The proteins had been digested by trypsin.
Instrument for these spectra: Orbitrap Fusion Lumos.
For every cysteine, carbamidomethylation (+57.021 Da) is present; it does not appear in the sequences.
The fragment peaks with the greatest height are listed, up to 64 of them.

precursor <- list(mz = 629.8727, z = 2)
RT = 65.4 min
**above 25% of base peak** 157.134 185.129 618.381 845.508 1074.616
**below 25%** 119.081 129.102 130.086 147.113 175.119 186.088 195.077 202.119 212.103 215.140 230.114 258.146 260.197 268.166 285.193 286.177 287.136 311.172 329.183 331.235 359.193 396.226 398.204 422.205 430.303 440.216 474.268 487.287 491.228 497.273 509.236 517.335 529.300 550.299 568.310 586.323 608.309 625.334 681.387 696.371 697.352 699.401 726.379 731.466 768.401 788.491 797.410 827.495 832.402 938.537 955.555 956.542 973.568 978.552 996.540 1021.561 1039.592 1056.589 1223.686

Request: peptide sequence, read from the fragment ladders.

A precursor at m/z 629.8727 with charge 2+ means a neutral mass of 1257.731 Da.

Reading from the C-terminal end, the y series starts at water plus a proton (19.018):
y1 147.113: +128.095 = K
y2 260.197: +113.084 = L/I
y3 331.235: +71.038 = A
y4 430.303: +99.068 = V
y5 517.335: +87.032 = S
y6 618.381: +101.046 = T
y7 731.466: +113.085 = L/I
y8 788.491: +57.025 = G
y9 845.508: +57.017 = G
y10 973.568: +128.060 = Q
y11 1074.616: +101.048 = T
The last y ion falls 184.12 short of MH+, which corresponds to a gap that may be A + L/I (this step gives no order)

Reading from the N-terminal end, the b series starts at a proton (1.007):
b2 185.129: +184.122 = a gap that may be A + L/I (this step gives no order)
b3 286.177: +101.048 = T

So far the sequence reads (184.122 Da)TQGGLTSVALK, with masses in place of the unread parts. Leu and Ile weigh the same, so both are written L.

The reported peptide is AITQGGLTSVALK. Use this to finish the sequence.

184.122: AI, 184.121 by calculation
Calculated mass 1257.729 Da; observed 1257.731 Da.

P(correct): 0.99
Explained peaks: 147.113 -> y1; 260.197 -> y2; 331.235 -> y3; 430.303 -> y4; 517.335 -> y5; 618.381 -> y6; 731.466 -> y7; 788.491 -> y8; 845.508 -> y9; 973.568 -> y10; 487.287 -> y10^2; 1074.616 -> y11; 185.129 -> b2; 286.177 -> b3; 129.102 -> y1-H2O; 130.086 -> y1-NH3; 827.495 -> y9-H2O; 955.555 -> y10-H2O; 956.542 -> y10-NH3; 529.300 -> y11-NH3^2; 268.166 -> b3-H2O; 396.226 -> b4-H2O; 157.134 -> a2; 186.088 -> internal-QG; 202.119 -> internal-TQ-CO; 212.103 -> internal-TQ-H2O; 215.140 -> internal-IT; 230.114 -> internal-TQ; 258.146 -> internal-SVA; 287.136 -> internal-TQG; 329.183 -> internal-GGLT; 359.193 -> internal-GLTS